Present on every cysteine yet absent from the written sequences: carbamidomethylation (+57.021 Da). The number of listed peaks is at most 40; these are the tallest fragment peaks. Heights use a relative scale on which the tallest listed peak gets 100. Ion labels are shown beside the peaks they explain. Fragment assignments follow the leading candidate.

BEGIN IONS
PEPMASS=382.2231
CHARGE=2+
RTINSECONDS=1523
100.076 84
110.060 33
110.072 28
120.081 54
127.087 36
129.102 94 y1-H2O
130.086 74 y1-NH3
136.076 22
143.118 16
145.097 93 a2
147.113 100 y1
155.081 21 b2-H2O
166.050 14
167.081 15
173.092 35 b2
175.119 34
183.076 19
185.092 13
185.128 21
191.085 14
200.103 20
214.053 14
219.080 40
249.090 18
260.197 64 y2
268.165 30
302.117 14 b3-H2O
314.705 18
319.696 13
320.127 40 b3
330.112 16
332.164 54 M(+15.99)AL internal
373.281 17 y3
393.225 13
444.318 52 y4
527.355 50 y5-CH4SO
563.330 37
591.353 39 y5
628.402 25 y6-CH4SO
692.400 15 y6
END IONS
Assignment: ATM(+15.99)ALLK
Confidence in the match: high, 99%
Also possible: -
Mods: oxidation on M3; Monoisotopic mass: 762.4310 Da; Precursor error: +0.9 ppm; Backbone bonds with an ion: 6 of 6; From protein: Nitrate/nitrite binding protein NrtA (nrtA, P38043); Species: Synechococcus elongatus; Precursor neutral mass: 762.432 Da

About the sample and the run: The sample originates from Synechococcus elongatus PCC 7942 = FACHB-805. The sample: strain: PCC 7942; material: isolated thylakoid membranes; genotype: wild type; medium: BG11; treatment: growth light (40 µmol photons m-2 s-1); time: 14 days. Enzymatic digestion was performed using trypsin. Which instrument? Q Exactive.